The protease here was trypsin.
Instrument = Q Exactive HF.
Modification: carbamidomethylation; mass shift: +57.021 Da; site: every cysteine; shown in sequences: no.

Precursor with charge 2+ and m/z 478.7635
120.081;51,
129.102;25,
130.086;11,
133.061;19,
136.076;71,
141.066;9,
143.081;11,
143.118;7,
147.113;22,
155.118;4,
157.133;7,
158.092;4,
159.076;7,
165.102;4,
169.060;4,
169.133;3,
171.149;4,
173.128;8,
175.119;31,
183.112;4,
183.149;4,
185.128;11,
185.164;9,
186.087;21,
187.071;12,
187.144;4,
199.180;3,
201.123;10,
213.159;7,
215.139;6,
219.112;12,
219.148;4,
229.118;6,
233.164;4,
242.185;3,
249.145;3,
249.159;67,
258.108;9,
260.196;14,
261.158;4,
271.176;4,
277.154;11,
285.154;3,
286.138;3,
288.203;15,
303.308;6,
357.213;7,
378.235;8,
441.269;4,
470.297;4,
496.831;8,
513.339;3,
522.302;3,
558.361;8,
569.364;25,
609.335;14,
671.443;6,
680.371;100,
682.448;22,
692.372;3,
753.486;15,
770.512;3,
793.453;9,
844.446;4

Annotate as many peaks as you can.
y1 (175.119), y2 (288.203), y4 (522.302), y5 (609.335), y6 (680.371), y7 (793.453), b2 (277.154), y1-NH3 (158.092), y2-NH3 (271.176), a2 (249.159), int. AS-H2O (141.066), int. IA-CO (157.133), int. AS (159.076), int. IA (185.128), int. FL-CO (233.164), int. FL (261.158), immonium F (120.081), immonium Y (136.076)

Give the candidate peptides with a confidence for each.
{"YIASSFLR": "high, 99%"}
Another precursor seems to contribute: GQVLAIGGLK/2 at m/z 478.30, with y1 (147.113), b2 (186.087), y2 (260.196), b3 (285.154), y6 (558.361), y7 (671.443), y8 (770.512)